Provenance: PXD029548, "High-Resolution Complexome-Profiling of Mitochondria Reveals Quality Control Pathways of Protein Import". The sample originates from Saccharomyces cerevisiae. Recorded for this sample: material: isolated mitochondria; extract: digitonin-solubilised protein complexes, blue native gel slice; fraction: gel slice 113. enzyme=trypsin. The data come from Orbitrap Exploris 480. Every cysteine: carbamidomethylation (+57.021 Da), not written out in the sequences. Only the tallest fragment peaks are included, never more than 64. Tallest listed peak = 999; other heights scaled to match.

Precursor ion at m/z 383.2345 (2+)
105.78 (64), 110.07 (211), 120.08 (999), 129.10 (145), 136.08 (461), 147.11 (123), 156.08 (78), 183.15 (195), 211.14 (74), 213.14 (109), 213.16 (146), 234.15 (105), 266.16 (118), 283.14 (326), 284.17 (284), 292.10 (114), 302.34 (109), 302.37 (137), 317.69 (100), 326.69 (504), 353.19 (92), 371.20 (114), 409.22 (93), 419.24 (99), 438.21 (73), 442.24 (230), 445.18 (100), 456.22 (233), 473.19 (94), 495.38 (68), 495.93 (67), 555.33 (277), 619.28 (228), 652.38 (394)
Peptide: IPLAHSK - 0.99
Modifications: none | Precursor mass error: -0.0 ppm | Bonds covered: 6 of 6 | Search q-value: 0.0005 | Species: Saccharomyces cerevisiae | Order not fixed by the main ion series: none
Assigned peaks: 110.07: imm(H), 129.10: y1-H2O, 147.11: y1, 183.15: a2, 211.14: b2, 234.15: y2, 317.69: y6-H2O^2+, 326.69: y6^2+, 353.19: y3-H2O, 371.20: y3, 409.22: internal LAHS, 419.24: internal PLAH, 442.24: y4, 555.33: y5, 652.38: y6